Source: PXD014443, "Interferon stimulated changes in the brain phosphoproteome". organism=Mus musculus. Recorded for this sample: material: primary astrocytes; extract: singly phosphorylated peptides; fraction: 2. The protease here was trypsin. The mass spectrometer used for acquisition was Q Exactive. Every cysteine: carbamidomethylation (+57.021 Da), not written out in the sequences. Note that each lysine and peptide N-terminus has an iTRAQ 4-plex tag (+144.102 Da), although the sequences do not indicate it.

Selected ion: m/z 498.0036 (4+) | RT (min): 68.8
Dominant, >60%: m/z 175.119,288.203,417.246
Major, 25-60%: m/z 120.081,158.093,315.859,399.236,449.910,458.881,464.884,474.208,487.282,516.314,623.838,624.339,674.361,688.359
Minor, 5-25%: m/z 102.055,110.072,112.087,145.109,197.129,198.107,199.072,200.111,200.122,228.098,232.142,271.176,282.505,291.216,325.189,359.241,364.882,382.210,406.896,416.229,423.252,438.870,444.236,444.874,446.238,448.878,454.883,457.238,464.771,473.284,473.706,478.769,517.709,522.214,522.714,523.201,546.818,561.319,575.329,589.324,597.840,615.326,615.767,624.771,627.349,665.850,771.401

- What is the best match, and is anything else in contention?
  RPHRGPQFGS(+79.97)EVELR 99%

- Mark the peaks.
  288.20 -> y2, 175.12 -> y1, 417.25 -> y3, 688.36 -> b11-H3PO4^2, 120.08 -> Imm-F, 487.28 -> b7^2, 516.31 -> y4, 158.09 -> y1-NH3, 624.34 -> b10-H3PO4^2 M+1, 623.84 -> b10-H3PO4^2, 399.24 -> y3-H2O, 112.09 -> Imm-R-NH3, 478.77 -> b7-NH3^2, 102.06 -> Imm-E, 325.19 -> b7^3, 589.32 -> b9^2, 271.18 -> y2-NH3, 627.35 -> y5-H2O, 110.07 -> Imm-H, 145.11 -> whole tag, 423.25 -> b6^2, 771.40 -> y7-H3PO4, 200.12 -> y3-H2O^2, 282.51 -> b6^3

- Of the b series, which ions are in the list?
  b6, b7 and b9.

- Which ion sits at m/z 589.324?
  Peak m/z 589.324 -> b9^2: the first 9 residues (RPHRGPQFG), charge 2+.

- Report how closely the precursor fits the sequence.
  Expected m/z 498.0039; deviation -0.5 ppm.